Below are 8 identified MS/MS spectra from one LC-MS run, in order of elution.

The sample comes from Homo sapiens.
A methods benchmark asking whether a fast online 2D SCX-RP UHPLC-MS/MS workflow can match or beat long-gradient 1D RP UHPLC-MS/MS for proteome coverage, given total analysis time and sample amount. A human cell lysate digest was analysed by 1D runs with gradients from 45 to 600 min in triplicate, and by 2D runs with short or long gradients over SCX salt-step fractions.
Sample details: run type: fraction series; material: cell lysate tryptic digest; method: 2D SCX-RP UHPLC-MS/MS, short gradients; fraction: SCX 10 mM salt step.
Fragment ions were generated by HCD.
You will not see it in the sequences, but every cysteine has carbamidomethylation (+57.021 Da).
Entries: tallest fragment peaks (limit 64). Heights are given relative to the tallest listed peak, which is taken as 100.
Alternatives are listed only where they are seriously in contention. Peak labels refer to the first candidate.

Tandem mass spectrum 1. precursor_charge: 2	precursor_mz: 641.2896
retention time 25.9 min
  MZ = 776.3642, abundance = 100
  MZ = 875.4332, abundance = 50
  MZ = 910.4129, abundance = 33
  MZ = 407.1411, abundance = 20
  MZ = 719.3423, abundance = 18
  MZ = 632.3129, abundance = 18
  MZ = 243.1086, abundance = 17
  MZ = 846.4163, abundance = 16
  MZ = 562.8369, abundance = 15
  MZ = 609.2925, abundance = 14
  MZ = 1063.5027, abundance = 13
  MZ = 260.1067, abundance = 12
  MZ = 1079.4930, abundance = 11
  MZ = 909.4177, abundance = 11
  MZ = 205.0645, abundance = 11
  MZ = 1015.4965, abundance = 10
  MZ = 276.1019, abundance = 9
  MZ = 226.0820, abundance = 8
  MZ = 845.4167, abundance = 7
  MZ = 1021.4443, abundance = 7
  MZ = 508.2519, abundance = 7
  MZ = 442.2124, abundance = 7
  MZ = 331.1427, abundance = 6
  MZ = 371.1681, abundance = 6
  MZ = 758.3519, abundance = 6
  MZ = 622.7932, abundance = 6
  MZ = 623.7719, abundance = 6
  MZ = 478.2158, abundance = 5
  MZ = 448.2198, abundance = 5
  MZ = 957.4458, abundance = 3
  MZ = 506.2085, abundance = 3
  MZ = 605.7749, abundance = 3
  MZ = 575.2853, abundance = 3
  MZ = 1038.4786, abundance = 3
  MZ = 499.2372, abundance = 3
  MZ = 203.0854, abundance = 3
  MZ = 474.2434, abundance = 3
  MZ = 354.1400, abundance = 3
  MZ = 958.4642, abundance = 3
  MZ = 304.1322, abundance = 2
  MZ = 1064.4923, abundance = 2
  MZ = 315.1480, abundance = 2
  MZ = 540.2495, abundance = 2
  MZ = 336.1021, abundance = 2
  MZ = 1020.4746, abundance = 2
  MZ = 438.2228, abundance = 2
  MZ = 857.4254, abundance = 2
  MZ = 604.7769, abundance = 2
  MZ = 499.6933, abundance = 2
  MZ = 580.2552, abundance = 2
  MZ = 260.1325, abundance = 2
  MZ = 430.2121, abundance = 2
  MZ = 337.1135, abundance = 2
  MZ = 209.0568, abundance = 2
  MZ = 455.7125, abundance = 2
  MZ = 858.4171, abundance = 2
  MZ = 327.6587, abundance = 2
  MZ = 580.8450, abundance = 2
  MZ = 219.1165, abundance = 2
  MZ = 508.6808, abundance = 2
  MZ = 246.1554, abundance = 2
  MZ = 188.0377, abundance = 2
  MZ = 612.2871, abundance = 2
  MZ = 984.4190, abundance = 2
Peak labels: y8 (776.3642), y9 (875.4332), b4 (407.1411), y7 (719.3423), y6 (632.3129), precursor-CH4SO^2+ (609.2925), b3 (260.1067), y11 (1079.4930), GM[+15.9949] internal (205.0645), y11-CH4SO (1015.4965), y11-CH4SO^2+ (508.2519), b5-CH4SO (442.2124), y8-H2O (758.3519), a5 (478.2158), b5 (506.2085), y12^2+ (605.7749), y5 (575.2853), b6-CH4SO (499.2372), b2 (203.0854), y4 (474.2434), GM[+15.9949]V internal (304.1322), y11^2+ (540.2495), MGM[+15.9949] internal (336.1021), y9^2+ (438.2228), y9-H2O (857.4254), y9-NH3 (858.4171), y2 (246.1554)
Call: AMGM[+15.9949]VGSGTNNAR 0.90; else AM[+15.9949]GMVGSGTNNAR 0.05
Backbone bonds with an ion: 10 of 12

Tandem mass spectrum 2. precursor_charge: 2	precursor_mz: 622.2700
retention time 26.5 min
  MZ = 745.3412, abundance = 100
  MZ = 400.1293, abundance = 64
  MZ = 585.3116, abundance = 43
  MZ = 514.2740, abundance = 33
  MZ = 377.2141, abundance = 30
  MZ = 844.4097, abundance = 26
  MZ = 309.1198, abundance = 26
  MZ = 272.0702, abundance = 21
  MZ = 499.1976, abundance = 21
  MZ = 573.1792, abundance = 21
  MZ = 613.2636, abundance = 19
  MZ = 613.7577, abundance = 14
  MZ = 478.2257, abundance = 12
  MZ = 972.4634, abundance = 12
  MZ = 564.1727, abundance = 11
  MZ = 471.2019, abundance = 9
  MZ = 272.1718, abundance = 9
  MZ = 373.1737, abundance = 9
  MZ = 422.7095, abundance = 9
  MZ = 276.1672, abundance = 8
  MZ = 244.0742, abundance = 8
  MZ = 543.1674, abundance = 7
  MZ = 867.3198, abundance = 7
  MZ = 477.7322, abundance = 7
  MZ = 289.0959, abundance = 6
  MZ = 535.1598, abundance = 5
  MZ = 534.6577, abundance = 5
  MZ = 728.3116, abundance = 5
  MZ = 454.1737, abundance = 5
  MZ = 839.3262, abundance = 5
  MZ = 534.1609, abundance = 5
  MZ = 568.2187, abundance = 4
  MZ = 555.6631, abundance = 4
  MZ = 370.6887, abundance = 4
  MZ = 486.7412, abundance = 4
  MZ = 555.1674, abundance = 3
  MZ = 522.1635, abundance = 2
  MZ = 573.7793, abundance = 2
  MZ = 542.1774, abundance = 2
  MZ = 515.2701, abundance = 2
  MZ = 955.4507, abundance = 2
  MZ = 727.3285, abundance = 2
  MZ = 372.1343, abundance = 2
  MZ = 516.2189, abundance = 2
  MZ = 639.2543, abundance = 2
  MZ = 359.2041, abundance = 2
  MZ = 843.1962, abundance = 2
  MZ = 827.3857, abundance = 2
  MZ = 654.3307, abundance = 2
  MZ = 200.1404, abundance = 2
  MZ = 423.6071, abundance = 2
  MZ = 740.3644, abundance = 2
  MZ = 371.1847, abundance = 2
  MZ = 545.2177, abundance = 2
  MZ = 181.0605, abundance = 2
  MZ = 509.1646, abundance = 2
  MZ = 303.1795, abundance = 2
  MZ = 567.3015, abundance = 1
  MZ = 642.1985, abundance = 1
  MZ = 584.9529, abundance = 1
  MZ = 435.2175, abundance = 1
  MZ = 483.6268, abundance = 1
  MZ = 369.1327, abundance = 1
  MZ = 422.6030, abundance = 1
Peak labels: y6 (745.3412), b3 (400.1293), y5 (585.3116), y4 (514.2740), y3 (377.2141), y7 (844.4097), b2 (272.0702), b4 (499.1976), precursor-H2O^2+ (613.2636), precursor-NH3^2+ (613.7577), y8-NH3^2+ (478.2257), y8 (972.4634), a4 (471.2019), y6^2+ (373.1737), y7^2+ (422.7095), y2 (276.1672), a2 (244.0742), b7 (867.3198), y8-H2O^2+ (477.7322), CQ internal (289.0959), y6-NH3 (728.3116), a7 (839.3262), y8^2+ (486.7412), y8-NH3 (955.4507), y6-H2O (727.3285), a3 (372.1343), y3-H2O (359.2041), y7-NH3 (827.3857), y5-H2O (567.3015), b5-NH3 (642.1985), CAH internal (369.1327)
Call: [-17.0265]-QCQVCAHTTR 0.99
Backbone bonds with an ion: 7 of 9

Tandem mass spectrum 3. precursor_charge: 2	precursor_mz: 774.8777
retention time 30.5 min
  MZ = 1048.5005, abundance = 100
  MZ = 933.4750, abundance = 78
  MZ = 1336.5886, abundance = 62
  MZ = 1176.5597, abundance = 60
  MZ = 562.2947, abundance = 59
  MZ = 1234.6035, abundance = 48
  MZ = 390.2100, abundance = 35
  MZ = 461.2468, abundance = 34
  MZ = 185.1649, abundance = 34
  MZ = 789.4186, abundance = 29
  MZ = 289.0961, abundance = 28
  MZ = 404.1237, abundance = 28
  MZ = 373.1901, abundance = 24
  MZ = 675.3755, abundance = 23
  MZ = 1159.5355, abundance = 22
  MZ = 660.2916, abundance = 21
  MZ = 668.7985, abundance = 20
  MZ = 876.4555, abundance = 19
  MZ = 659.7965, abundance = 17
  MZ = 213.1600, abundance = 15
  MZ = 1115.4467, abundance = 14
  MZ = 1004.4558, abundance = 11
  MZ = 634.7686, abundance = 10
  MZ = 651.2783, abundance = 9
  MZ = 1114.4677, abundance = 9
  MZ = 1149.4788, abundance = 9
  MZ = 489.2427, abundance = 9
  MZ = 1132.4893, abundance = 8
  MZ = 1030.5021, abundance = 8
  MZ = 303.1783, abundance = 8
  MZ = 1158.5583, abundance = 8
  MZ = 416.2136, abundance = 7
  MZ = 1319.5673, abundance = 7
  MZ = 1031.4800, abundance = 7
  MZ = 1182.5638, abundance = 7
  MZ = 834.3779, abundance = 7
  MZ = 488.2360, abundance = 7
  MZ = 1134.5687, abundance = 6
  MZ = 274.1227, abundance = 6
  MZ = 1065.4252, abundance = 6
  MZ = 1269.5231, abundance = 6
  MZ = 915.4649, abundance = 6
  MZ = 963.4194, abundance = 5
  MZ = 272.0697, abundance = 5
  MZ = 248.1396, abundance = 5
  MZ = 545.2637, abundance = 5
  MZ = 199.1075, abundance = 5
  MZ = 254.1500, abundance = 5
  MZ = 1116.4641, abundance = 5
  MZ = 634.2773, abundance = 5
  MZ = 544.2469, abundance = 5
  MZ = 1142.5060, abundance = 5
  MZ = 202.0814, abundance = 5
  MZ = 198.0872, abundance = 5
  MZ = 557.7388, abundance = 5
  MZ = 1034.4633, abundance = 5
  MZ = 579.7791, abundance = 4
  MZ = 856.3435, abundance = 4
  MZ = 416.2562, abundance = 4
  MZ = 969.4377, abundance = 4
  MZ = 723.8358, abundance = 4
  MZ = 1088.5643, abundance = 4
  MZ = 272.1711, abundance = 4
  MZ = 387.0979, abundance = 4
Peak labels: y10 (1048.5005), y9 (933.4750), y12 (1336.5886), y11 (1176.5597), y5 (562.2947), y3 (390.2100), y4 (461.2468), a2 (185.1649), y7 (789.4186), CQ internal (289.0961), CQD internal (404.1237), b3 (373.1901), y6 (675.3755), b11 (1159.5355), y12-NH3^2+ (660.2916), y12^2+ (668.7985), y8 (876.4555), y12-H2O^2+ (659.7965), b2 (213.1600), y2 (303.1783), y11-H2O (1158.5583), SNLT internal (416.2136), y12-NH3 (1319.5673), y10-NH3 (1031.4800), IC internal (274.1227), y9-H2O (915.4649), y5-NH3 (545.2637), b11-NH3 (1142.5060), SN internal (202.0814), y11-H2O^2+ (579.7791), b9-H2O (969.4377)
Call: VICQDGSNLTASQR 0.99
Backbone bonds with an ion: 11 of 13

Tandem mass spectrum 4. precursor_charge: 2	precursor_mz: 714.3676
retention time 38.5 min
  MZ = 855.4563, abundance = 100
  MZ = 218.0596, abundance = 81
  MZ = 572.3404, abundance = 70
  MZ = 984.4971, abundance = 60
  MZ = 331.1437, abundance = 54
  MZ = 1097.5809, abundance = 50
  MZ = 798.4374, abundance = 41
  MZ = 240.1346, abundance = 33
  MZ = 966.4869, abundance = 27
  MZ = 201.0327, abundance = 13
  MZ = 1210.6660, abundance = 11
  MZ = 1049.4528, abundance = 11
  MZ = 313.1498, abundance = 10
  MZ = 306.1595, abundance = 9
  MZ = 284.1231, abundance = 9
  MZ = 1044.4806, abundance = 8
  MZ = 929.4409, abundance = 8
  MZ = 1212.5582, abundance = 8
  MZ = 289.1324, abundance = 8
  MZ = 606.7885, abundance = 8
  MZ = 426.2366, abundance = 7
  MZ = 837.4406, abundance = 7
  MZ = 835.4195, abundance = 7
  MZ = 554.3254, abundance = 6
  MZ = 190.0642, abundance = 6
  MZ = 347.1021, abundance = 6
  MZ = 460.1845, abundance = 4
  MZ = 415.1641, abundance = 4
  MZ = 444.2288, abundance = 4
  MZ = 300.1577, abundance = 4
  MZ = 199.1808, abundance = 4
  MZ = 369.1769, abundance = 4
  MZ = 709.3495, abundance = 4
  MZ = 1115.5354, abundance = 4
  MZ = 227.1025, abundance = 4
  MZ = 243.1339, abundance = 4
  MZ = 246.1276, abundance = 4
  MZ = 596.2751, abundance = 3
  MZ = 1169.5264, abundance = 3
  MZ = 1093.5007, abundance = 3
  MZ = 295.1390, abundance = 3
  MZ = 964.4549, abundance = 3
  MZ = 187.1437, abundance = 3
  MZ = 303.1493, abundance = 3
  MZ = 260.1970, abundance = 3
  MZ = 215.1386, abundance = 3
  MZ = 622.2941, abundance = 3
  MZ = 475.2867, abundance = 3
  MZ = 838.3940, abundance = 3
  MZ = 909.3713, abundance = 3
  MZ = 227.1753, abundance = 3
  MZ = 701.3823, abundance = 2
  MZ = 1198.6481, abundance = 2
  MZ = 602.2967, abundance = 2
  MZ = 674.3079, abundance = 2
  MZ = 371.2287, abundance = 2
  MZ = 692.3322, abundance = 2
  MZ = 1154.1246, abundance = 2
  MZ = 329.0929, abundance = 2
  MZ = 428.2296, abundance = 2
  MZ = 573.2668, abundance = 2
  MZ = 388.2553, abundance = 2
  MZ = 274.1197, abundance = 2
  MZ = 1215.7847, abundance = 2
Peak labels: y8 (855.4563), b2 (218.0596), y5 (572.3404), y9 (984.4971), b3 (331.1437), y10 (1097.5809), y7 (798.4374), y9-H2O (966.4869), y11 (1210.6660), PSQ internal (313.1498), EGP internal (284.1231), PSQL internal (426.2366), y8-H2O (837.4406), y5-H2O (554.3254), a2 (190.0642), b4 (444.2288), LEG internal (300.1577), IL-CO internal (199.1808), PE internal (227.1025), LE internal (243.1339), CI-CO internal (246.1276), PSQ-H2O internal (295.1390), a3 (303.1493), y2 (260.1970), LE-CO internal (215.1386), y4 (475.2867), IL internal (227.1753), y6 (701.3823), y3-NH3 (371.2287), y8^2+ (428.2296), b5 (573.2668), y3 (388.2553), CI internal (274.1197)
Call: GCILEGPEPSQLK 0.99
Backbone bonds with an ion: 10 of 12

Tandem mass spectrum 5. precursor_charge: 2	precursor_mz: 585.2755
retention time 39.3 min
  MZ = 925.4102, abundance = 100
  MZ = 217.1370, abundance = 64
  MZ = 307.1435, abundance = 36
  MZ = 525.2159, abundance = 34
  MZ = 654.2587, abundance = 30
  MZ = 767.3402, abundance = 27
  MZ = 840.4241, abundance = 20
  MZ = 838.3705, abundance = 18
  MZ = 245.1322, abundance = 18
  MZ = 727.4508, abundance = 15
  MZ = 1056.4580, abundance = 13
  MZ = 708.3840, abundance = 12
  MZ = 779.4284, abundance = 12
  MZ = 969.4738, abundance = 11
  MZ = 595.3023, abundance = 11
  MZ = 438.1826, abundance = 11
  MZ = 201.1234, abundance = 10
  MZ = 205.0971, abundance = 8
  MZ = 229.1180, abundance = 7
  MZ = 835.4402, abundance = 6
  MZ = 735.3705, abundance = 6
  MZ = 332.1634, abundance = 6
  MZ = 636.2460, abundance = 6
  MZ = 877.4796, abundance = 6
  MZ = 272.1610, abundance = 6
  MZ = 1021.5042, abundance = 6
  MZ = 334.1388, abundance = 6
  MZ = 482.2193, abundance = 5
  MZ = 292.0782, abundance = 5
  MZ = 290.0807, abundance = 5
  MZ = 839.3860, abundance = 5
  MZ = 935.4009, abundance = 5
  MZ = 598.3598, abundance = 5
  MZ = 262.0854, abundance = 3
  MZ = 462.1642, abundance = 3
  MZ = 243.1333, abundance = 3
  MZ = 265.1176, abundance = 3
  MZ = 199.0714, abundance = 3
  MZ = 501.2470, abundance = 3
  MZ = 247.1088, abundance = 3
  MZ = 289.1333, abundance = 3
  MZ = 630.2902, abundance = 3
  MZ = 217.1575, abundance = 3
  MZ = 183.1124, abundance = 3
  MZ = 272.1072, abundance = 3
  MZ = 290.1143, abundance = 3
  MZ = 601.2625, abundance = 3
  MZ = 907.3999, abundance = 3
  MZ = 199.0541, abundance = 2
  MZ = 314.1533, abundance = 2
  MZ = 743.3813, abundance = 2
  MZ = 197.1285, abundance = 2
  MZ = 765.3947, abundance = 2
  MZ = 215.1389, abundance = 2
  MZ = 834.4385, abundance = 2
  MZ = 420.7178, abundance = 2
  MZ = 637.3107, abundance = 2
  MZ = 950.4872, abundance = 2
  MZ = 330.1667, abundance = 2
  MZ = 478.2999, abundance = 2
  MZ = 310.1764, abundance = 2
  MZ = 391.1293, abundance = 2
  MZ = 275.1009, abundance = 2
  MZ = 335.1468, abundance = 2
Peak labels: y8 (925.4102), a2 (217.1370), y2 (307.1435), y4 (525.2159), y5 (654.2587), y6 (767.3402), y7 (838.3705), b2 (245.1322), y9 (1056.4580), y3 (438.1826), b3 (332.1634), y5-H2O (636.2460), SAL internal (272.1610), MC internal (292.0782), LE internal (243.1333), y2-H2O (289.1333), y2-NH3 (290.1143), y8-H2O (907.3999), b3-H2O (314.1533), LE-CO internal (215.1389), LES internal (330.1667)
Call: LMSALESMCK 0.99
Backbone bonds with an ion: 8 of 9

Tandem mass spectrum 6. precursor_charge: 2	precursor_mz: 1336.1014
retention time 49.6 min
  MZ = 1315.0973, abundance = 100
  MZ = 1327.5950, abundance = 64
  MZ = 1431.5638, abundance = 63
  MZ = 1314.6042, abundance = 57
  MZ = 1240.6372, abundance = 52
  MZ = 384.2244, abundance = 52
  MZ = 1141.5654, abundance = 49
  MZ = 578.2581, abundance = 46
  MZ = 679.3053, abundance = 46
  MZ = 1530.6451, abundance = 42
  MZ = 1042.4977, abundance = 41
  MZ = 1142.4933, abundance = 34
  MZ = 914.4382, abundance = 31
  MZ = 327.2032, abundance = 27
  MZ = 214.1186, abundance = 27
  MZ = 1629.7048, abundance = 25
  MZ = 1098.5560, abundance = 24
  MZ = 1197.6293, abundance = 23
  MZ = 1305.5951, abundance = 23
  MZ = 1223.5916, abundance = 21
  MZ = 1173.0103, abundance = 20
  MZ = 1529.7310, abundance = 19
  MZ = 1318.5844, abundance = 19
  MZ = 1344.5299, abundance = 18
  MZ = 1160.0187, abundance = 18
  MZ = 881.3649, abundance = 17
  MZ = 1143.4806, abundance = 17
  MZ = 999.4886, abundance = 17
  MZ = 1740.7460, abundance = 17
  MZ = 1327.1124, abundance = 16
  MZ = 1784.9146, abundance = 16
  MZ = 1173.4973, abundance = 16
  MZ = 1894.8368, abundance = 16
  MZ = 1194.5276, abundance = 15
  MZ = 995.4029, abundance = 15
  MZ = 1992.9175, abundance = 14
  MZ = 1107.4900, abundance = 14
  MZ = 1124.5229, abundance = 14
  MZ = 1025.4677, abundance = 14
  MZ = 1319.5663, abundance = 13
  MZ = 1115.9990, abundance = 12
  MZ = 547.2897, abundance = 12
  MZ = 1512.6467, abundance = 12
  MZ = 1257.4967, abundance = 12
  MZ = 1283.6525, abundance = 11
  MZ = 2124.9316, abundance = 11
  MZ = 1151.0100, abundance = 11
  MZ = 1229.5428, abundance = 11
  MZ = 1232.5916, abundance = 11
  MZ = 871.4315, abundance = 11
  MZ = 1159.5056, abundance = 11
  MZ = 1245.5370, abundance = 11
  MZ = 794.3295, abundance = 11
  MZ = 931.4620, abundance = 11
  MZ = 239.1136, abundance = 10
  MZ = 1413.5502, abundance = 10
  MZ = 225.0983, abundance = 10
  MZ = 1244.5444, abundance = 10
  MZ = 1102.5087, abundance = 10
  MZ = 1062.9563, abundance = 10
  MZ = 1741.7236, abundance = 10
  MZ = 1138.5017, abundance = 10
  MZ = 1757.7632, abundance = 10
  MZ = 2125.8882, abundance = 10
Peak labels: precursor-NH3^2+ (1327.5950), y13 (1431.5638), b11 (1240.6372), b4 (384.2244), b10 (1141.5654), y5 (578.2581), y6 (679.3053), y14 (1530.6451), b9 (1042.4977), y10 (1142.4933), b8 (914.4382), b3 (327.2032), b2 (214.1186), y15 (1629.7048), b11-NH3 (1223.5916), y21^2+ (1173.0103), b14 (1529.7310), y12 (1344.5299), y8 (881.3649), y16-NH3 (1740.7460), precursor-H2O^2+ (1327.1124), y17 (1894.8368), b22-NH3^2+ (1194.5276), y9 (995.4029), b18 (1992.9175), b20-NH3^2+ (1107.4900), b10-NH3 (1124.5229), b9-NH3 (1025.4677), b20^2+ (1115.9990), b5 (547.2897), y14-H2O (1512.6467), y11 (1257.4967), y19 (2124.9316), b21-NH3^2+ (1151.0100), y22^2+ (1229.5428), b21^2+ (1159.5056), y7 (794.3295), TH internal (239.1136), y13-H2O (1413.5502), HS internal (225.0983), b23-H2O^2+ (1244.5444), y19^2+ (1062.9563), y16 (1757.7632)
Call: [+43.0058]-GILGYTEHQVVSSDFNSDTHSSTF 0.99
Backbone bonds with an ion: 19 of 23

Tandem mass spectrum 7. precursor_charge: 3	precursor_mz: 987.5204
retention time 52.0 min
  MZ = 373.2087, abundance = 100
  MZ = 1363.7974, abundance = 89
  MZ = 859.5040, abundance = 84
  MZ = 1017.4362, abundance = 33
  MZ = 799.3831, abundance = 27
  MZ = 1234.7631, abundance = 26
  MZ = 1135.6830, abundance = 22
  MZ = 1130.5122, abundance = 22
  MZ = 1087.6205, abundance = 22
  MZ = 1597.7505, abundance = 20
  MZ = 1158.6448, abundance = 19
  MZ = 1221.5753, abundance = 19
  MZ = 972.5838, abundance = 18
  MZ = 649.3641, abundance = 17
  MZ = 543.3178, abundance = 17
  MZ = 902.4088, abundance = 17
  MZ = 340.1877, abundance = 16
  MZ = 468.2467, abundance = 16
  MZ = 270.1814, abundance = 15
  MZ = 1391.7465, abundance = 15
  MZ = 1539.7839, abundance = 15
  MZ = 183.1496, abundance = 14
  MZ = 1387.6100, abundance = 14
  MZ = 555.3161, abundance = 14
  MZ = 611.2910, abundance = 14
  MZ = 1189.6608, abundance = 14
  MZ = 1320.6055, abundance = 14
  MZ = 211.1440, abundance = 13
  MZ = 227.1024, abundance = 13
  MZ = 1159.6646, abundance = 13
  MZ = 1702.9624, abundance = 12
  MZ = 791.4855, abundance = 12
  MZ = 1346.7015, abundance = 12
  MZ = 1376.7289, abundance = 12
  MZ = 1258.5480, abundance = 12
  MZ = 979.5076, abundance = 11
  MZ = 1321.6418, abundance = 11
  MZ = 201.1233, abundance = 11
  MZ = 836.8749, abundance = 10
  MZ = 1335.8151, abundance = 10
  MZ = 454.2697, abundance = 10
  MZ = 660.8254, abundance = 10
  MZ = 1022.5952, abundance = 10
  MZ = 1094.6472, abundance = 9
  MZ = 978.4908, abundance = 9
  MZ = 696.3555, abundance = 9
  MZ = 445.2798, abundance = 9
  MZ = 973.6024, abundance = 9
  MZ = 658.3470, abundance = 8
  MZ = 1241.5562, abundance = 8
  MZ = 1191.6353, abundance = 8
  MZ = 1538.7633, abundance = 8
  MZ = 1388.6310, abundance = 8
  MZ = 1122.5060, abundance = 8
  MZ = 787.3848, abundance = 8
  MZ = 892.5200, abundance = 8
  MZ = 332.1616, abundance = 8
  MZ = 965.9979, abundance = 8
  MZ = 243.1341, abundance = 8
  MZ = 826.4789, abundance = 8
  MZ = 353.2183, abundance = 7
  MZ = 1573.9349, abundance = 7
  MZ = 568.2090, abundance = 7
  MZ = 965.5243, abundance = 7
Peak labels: y3 (373.2087), b12 (1363.7974), y9 (1017.4362), y14^2+ (799.3831), b11 (1234.7631), b10 (1135.6830), y10 (1130.5122), y14 (1597.7505), y5 (543.3178), y8 (902.4088), EPL internal (340.1877), PLEQ internal (468.2467), b2 (270.1814), PL-CO internal (183.1496), y12 (1387.6100), b5-H2O (555.3161), PL internal (211.1440), EP internal (227.1024), b15 (1702.9624), b4-H2O (454.2697), b9 (1022.5952), PLEQLD internal (696.3555), y6 (658.3470), y11-NH3 (1241.5562), y7 (787.3848), LE internal (243.1341), b7 (826.4789), b3-H2O (353.2183), b14 (1573.9349)
Call: [+43.0058]-LLTTTPRPVIVEPLEQLDDEDGLPEK 0.99
Backbone bonds with an ion: 15 of 25

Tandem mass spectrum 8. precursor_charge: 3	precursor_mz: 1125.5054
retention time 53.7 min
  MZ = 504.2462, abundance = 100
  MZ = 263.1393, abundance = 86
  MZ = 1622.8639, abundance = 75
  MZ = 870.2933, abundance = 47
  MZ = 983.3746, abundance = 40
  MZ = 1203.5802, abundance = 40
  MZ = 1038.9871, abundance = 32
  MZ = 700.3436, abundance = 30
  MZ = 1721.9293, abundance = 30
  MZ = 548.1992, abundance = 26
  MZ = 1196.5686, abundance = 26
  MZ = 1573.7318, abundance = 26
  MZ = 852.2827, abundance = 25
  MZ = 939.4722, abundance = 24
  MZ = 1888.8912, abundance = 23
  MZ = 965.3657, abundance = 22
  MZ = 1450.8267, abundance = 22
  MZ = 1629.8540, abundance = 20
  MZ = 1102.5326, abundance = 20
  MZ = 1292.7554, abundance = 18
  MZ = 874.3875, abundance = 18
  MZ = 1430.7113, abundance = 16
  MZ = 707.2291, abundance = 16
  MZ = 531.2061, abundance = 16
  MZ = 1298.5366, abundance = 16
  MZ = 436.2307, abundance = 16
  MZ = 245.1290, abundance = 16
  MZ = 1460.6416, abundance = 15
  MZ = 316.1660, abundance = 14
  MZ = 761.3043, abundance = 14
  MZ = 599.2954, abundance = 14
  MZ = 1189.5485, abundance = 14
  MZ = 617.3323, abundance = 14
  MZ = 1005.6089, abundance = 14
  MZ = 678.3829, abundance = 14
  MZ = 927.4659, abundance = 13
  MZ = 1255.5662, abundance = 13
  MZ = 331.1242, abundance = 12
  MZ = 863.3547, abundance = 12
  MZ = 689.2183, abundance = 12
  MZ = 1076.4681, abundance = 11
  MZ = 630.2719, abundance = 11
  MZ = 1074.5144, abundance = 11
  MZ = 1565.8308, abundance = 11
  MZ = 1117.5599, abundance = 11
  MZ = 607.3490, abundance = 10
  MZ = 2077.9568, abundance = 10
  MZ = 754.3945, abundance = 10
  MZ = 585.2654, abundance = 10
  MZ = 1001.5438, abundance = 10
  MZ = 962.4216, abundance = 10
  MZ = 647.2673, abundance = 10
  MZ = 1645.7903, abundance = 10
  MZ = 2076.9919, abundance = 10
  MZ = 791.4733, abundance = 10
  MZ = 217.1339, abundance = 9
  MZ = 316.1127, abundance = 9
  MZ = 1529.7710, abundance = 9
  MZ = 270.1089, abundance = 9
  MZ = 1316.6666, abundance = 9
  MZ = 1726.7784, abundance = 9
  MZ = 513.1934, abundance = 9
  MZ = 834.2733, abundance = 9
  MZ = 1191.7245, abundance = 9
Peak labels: y5 (504.2462), y2 (263.1393), b8 (870.2933), b9 (983.3746), y12 (1203.5802), y20^2+ (1038.9871), PGDYD internal (548.1992), y23^2+ (1196.5686), b8-H2O (852.2827), y10 (939.4722), b9-H2O (965.3657), y11 (1102.5326), y14 (1430.7113), b7 (707.2291), b12 (1298.5366), y2-H2O (245.1290), PFA internal (316.1660), y6 (617.3323), b7-H2O (689.2183), y21^2+ (1074.5144), y7 (754.3945), PFAPGD internal (585.2654), PGDYDV internal (647.2673), y20 (2076.9919), y15 (1529.7710), PGD internal (270.1089), y13 (1316.6666)
Call: DGSCSAEYIPFAPGDYDVNITYGGAHIPGSPF 0.90
Backbone bonds with an ion: 15 of 31